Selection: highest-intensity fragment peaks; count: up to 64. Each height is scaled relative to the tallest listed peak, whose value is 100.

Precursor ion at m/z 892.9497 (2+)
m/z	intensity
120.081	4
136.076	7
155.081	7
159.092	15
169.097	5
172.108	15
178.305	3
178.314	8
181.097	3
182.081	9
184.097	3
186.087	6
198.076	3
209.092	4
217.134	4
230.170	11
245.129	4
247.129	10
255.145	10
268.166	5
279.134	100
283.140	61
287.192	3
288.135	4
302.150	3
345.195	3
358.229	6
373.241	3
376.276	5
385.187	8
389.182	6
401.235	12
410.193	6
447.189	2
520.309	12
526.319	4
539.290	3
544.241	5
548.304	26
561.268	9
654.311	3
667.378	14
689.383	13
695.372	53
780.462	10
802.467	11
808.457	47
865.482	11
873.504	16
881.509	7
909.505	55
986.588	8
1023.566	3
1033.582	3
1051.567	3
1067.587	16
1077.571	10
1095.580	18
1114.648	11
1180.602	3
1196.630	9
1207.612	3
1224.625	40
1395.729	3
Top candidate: (+229.16)-GNFFLTWEPGQPY (0.99)
Mods: a TMT 6/10/11-plex tag on the N-terminus
Theoretical neutral mass: 1783.8773 Da
Error: +4.2 ppm
Intensity explained: 74%
Cleavages seen: 10 of 12
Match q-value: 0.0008
Cleavage: one end was not made by the enzyme
Annotated peaks:
120.081	4	immonium F
136.076	7	immonium Y
155.081	7	internal PG
159.092	15	immonium W
169.097	5	unassigned
172.108	15	unassigned
178.305	3	unassigned
178.314	8	unassigned
181.097	3	unassigned
182.081	9	y1
184.097	3	unassigned
186.087	6	internal GQ
198.076	3	unassigned
209.092	4	unassigned
217.134	4	unassigned
230.170	11	whole tag
245.129	4	unassigned
247.129	10	unassigned
255.145	10	unassigned
268.166	5	unassigned
279.134	100	y2
283.140	61	internal PGQ
287.192	3	b1
288.135	4	internal TW
302.150	3	unassigned
345.195	3	unassigned
358.229	6	unassigned
373.241	3	a2
376.276	5	unassigned
385.187	8	unassigned
389.182	6	y3-H2O
401.235	12	b2
410.193	6	unassigned
447.189	2	y4-NH3
520.309	12	a3
526.319	4	unassigned
539.290	3	unassigned
544.241	5	y5-NH3
548.304	26	b3
561.268	9	y5
654.311	3	unassigned
667.378	14	a4
689.383	13	unassigned
695.372	53	b4
780.462	10	a5
802.467	11	unassigned
808.457	47	b5
865.482	11	unassigned
873.504	16	unassigned
881.509	7	a6
909.505	55	b6
986.588	8	unassigned
1023.566	3	unassigned
1033.582	3	unassigned
1051.567	3	unassigned
1067.587	16	a7
1077.571	10	b7-H2O
1095.580	18	b7
1114.648	11	unassigned
1180.602	3	unassigned
1196.630	9	a8
1207.612	3	unassigned
1224.625	40	b8
1395.729	3	unassigned

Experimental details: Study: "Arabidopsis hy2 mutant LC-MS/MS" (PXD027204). The specimen is from Arabidopsis thaliana. Sample conditions: strain: Col-4; material: seedlings; genotype: wild type; medium: half-strength Murashige and Skoog, 1% sucrose, agar; fraction: 5. Digestion of the proteins employed trypsin. Mass spectrometer: Orbitrap Fusion Lumos. Fragmentation method: HCD.